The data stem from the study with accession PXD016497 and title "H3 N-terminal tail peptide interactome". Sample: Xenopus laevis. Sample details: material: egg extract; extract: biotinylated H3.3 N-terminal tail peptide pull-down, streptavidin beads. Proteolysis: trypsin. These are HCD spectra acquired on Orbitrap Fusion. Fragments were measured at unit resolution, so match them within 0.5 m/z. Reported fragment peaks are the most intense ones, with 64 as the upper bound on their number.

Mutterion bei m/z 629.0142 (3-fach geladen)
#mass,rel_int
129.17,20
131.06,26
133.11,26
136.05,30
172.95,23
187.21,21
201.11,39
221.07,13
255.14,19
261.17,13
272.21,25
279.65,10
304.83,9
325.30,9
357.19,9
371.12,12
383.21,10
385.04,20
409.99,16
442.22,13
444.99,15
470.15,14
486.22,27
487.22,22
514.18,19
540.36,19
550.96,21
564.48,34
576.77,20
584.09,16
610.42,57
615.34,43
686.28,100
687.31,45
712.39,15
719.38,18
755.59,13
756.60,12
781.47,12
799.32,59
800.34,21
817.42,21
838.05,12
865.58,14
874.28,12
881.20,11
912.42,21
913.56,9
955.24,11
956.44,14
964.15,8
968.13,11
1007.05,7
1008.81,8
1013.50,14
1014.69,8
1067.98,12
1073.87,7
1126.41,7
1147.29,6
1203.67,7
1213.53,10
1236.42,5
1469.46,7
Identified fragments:
172.95,a(2)
201.11,b(2)
255.14,y(2)-NH3
272.21,y(2)
371.12,b(4)
385.04,y(3)
442.22,a(5)
470.15,b(5)
486.22,y(4)
615.34,y(5)
686.28,y(6)
687.31,y(6) M+1
781.47,y(7)-H2O
799.32,y(7)
800.34,y(7) M+1
912.42,y(8)
913.56,y(8) M+1
1013.50,y(9)
1014.69,y(9) M+1
1126.41,y(10)
1213.53,y(11)
Possible identities:
- AEIGVDSSLTLLAETLPR: very strong
PTMs: none | Chemical formula: C82H141N21O29 | Backbone bonds with an ion: 13 of 17 | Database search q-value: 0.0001 | Species: Xenopus laevis | Stretches of unproven order: A1-E2, I3-G4, D6-S7, P17-R18